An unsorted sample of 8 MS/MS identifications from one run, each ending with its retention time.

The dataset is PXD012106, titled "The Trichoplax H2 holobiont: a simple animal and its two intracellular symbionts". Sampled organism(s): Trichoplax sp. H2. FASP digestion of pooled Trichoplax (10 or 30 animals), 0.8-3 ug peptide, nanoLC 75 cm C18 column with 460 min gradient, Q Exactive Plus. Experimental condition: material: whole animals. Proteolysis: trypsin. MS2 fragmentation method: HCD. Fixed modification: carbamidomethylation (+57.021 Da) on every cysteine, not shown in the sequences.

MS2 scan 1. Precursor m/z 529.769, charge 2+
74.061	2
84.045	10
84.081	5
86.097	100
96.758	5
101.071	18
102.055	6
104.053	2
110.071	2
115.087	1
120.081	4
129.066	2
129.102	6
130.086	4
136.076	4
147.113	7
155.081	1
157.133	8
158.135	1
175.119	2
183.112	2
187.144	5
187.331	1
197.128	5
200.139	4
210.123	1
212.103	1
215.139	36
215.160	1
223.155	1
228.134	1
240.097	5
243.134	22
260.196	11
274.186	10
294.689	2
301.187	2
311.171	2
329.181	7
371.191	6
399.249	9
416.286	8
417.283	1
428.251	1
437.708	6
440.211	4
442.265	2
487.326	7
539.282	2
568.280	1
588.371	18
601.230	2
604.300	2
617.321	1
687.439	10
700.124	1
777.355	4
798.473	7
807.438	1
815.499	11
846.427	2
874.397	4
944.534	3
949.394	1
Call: ALPCEVDVR
Assignment confidence: 95%
Peak identities: {"175.12": "y1 +R", "274.19": "y2 +V", "617.32": "y5 +EVD", "777.36": "y6 +C", "874.40": "y7 +P", "437.71": "y7^2", "157.13": "a2", "601.23": "internal-PCEVD", "84.05": "immonium E-18", "86.10": "immonium L/I", "102.06": "immonium E", "158.14": "a2 iso1"}
Likely also present: IEQVTAGVIK (2+), giving y1 147.11, b2 243.13, y2 260.20, b3 371.19, y4 416.29, y5 487.33, y6 588.37, y7 687.44, y8 815.50, y9 944.53
Eluted at 112.7 min

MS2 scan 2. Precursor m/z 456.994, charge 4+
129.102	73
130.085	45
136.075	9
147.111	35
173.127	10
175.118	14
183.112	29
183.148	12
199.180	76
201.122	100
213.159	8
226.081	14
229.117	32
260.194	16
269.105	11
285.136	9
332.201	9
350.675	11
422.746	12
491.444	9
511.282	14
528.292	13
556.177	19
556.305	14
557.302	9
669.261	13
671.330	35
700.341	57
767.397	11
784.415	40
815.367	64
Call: DLKAENLLLDGDMHIK
Assignment confidence: 99%
Peak identities: {"147.11": "y1 +K", "260.19": "y2 +I", "528.29": "y4 +MH", "700.34": "y6 +GD", "350.68": "y6^2", "815.37": "y7 +D", "229.12": "b2 +DL", "671.33": "b6", "784.42": "b7 +L", "129.10": "y1-18", "130.09": "y1-17", "767.40": "b7-17", "201.12": "a2", "269.11": "internal-MH"}
Eluted at 392.2 min

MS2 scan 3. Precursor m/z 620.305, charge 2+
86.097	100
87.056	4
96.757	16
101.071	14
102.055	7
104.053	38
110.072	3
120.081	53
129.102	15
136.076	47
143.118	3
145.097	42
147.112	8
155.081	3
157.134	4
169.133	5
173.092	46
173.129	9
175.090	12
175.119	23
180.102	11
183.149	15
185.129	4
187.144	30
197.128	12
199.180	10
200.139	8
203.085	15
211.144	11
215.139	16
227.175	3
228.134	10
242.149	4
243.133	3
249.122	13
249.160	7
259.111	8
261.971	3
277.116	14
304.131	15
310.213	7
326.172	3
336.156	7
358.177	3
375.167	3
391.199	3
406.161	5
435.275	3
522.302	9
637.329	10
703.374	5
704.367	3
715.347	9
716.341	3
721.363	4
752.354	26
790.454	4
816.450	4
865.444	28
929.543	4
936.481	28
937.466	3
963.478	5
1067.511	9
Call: TAMALDDSLFR
Assignment confidence: 99%
Peak identities: {"175.12": "y1 +R", "435.28": "y3 +LF", "522.30": "y4 +S", "637.33": "y5 +D", "752.35": "y6 +D", "865.44": "y7 +L", "936.48": "y8 +A", "1067.51": "y9 +M", "173.09": "b2 +TA", "304.13": "b3 +M", "375.17": "b4 +A", "155.08": "b2-18", "145.10": "a2", "157.13": "internal-AL-28", "175.09": "internal-AM-28", "185.13": "internal-AL", "203.09": "internal-AM", "86.10": "immonium L/I", "104.05": "immonium M", "120.08": "immonium F"}
Eluted at 223.6 min

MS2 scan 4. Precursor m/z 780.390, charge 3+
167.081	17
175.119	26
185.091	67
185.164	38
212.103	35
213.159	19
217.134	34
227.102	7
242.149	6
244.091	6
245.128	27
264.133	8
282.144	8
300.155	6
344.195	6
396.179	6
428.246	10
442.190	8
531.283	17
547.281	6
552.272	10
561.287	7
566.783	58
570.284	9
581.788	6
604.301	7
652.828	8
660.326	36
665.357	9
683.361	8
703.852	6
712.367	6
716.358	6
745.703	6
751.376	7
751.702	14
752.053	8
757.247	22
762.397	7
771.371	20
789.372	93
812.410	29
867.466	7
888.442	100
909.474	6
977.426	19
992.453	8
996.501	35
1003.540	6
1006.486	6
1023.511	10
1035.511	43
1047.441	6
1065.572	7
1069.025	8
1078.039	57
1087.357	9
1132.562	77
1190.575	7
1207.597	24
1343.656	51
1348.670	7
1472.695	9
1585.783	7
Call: SPPSQEKIEPNPFVEEENLR
Assignment confidence: 99%
Peak identities: {"175.12": "y1 +R", "531.28": "y4 +ENL", "660.33": "y5 +E", "789.37": "y6 +E", "888.44": "y7 +V", "1035.51": "y8 +F", "1132.56": "y9 +P", "566.78": "y9^2", "1343.66": "y11 +PN", "1472.70": "y12 +E", "1585.78": "y13 +I", "1078.04": "y18^2", "751.38": "y19^3 +P", "185.09": "b2 +SP", "282.14": "b3 +P", "867.47": "b8", "996.50": "b9 +E", "547.28": "b10^2 +P", "1207.60": "b11 +N", "604.30": "b11^2", "652.83": "b12^2 +P", "771.37": "y6-18", "1069.03": "y18-18^2", "167.08": "b2-18", "264.13": "b3-18", "1190.58": "b11-17", "212.10": "internal-PN", "217.13": "internal-PF-28", "227.10": "internal-EP", "244.09": "internal-EN", "245.13": "internal-PF", "344.20": "internal-PFV", "442.19": "internal-PSQE", "570.28": "internal-PSQEK"}
Eluted at 177.8 min

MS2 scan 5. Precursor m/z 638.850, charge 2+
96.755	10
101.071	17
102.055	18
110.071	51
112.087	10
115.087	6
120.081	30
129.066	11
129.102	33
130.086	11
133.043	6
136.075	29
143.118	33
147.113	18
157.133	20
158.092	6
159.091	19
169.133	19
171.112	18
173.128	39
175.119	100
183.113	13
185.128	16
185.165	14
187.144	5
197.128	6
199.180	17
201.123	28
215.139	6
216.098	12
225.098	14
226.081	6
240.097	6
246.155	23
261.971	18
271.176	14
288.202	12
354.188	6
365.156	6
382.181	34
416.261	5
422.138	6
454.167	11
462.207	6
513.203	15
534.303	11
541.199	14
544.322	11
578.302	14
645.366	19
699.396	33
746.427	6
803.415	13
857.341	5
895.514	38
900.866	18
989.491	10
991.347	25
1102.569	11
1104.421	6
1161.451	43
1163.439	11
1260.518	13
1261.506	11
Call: (pyro)-QNRPVPQWIR
Assignment confidence: 99%
Peak identities: {"175.12": "y1 +R", "288.20": "y2 +I", "699.40": "y5 +PQW", "895.51": "y7 +PV", "226.08": "b2 +(pyro)-QN", "382.18": "b3 +R", "578.30": "b5 +PV", "803.42": "b7 +PQ", "989.49": "b8 +W", "1102.57": "b9 +I", "158.09": "y1-17", "271.18": "y2-17", "365.16": "b3-17", "462.21": "b4-17", "354.19": "a3", "101.07": "immonium Q", "112.09": "immonium R-17", "159.09": "immonium W"}
Eluted at 154.0 min

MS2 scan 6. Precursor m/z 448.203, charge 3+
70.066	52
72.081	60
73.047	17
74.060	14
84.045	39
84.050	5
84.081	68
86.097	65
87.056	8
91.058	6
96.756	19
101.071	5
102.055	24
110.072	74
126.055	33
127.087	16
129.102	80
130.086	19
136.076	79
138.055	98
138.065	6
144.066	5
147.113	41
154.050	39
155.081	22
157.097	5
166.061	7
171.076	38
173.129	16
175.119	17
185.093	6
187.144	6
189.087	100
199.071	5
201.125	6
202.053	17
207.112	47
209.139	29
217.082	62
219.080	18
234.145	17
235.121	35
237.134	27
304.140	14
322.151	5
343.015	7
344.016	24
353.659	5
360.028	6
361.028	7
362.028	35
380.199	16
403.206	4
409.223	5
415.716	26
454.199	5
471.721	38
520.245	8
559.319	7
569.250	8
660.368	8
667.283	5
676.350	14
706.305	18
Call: SESPHVHCSFR
Assignment confidence: 99%
Peak identities: {"175.12": "y1 +R", "409.22": "y3 +SF", "569.25": "y4 +C", "706.31": "y5 +H", "353.66": "y5^2", "471.72": "y7^2 +HV", "520.25": "y8^2 +P", "217.08": "b2 +SE", "199.07": "b2-18", "189.09": "a2", "304.14": "internal-SPH-18", "322.15": "internal-SPH", "70.07": "immonium P", "72.08": "immonium V", "84.05": "immonium E-18", "102.06": "immonium E", "110.07": "immonium H"}
Eluted at 43.6 min

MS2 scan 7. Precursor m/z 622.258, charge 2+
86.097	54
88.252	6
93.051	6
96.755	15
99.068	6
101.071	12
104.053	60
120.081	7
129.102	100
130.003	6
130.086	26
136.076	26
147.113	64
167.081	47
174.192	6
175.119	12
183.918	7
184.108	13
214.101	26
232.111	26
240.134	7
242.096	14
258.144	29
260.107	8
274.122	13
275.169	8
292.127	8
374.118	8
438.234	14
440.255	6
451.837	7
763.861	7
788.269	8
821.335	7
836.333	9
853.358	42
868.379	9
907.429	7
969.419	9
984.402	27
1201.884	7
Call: QMMGNEDYQK
Assignment confidence: 99%
Peak identities: {"147.11": "y1 +K", "275.17": "y2 +Q", "438.23": "y3 +Y", "853.36": "y7", "984.40": "y8 +M", "260.11": "b2 +QM", "129.10": "y1-18", "130.09": "y1-17", "258.14": "y2-17", "836.33": "y7-17", "242.10": "b2-18", "374.12": "b3-17", "788.27": "b7-18", "101.07": "a1", "232.11": "a2", "292.13": "internal-YQ", "104.05": "immonium M", "136.08": "immonium Y"}
Eluted at 56.6 min

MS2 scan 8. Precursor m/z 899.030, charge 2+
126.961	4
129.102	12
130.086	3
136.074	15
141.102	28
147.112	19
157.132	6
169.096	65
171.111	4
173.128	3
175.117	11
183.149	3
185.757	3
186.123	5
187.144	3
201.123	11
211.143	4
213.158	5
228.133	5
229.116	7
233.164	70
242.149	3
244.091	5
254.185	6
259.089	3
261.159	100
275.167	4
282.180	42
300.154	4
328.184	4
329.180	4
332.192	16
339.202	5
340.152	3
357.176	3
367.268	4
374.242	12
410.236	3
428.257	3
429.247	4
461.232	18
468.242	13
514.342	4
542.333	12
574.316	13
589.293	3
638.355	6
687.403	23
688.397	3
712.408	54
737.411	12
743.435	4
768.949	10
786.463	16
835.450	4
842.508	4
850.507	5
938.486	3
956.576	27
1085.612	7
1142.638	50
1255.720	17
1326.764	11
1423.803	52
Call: FLLPAIGEGLVLLEGQK
Assignment confidence: 99%
Peak identities: {"147.11": "y1 +K", "275.17": "y2 +Q", "332.19": "y3 +G", "461.23": "y4 +E", "574.32": "y5 +L", "687.40": "y6 +L", "786.46": "y7 +V", "956.58": "y9 +GL", "1085.61": "y10 +E", "1142.64": "y11 +G", "1255.72": "y12 +I", "1326.76": "y13 +A", "1423.80": "y14 +P", "712.41": "y14^2", "768.95": "y15^2 +L", "261.16": "b2 +FL", "374.24": "b3 +L", "542.33": "b5 +PA", "129.10": "y1-18", "130.09": "y1-17", "233.16": "a2", "141.10": "internal-PA-28", "169.10": "internal-PA", "171.11": "internal-IG", "183.15": "internal-LP-28", "211.14": "internal-LP", "213.16": "internal-LV", "242.15": "internal-AIG", "244.09": "internal-GEG", "282.18": "internal-LPA", "300.15": "internal-IGE", "339.20": "internal-PAIG", "357.18": "internal-IGEG", "468.24": "internal-PAIGE"}
Eluted at 420.0 min